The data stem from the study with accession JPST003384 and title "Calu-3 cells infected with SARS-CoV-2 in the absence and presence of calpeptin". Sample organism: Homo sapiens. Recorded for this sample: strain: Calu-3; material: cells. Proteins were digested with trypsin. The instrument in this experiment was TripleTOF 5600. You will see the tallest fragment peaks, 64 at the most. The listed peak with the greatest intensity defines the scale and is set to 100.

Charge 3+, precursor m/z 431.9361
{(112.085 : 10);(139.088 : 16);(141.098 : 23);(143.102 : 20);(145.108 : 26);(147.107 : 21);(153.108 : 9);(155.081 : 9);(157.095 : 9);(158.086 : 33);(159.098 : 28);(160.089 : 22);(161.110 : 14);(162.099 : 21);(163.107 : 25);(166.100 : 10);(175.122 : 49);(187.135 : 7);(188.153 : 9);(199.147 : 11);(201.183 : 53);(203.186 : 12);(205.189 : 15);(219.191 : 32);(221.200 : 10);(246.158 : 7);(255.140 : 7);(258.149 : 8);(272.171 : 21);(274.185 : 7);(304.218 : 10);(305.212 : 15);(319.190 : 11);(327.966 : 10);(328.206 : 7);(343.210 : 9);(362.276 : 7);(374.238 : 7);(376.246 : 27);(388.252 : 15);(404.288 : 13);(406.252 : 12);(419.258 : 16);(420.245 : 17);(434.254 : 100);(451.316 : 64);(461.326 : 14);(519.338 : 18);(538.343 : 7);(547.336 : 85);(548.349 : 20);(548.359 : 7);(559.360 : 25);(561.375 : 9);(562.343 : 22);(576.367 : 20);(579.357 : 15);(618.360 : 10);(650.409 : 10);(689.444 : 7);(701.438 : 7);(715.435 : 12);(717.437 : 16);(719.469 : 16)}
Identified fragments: 451.316 y(1) +K[iTRAQ8plex]; 650.409 y(4) +AAG; 374.238 y(5) 2+ +P; 434.254 b(1) +[iTRAQ8plex]-E; 547.336 b(2) +L; 715.435 b(4) +PA; 246.158 y(2)-NH3 2+; 562.343 y(3)-NH3; 406.252 a(1); 519.338 a(2); 305.212 whole tag
Peptide candidates:
#1 [iTRAQ8plex]-ELPAAGK[iTRAQ8plex]	0.98
Formula: C44[13C]14H100N14[15N]2O16 | Precursor mass error: -3.8 ppm | Explained intensity: 29% | Backbone bonds with an ion: 5 of 6 | Protein's organism: Homo sapiens | Observed mass: 1292.786 Da | Order not shown by the fragments: A5-G6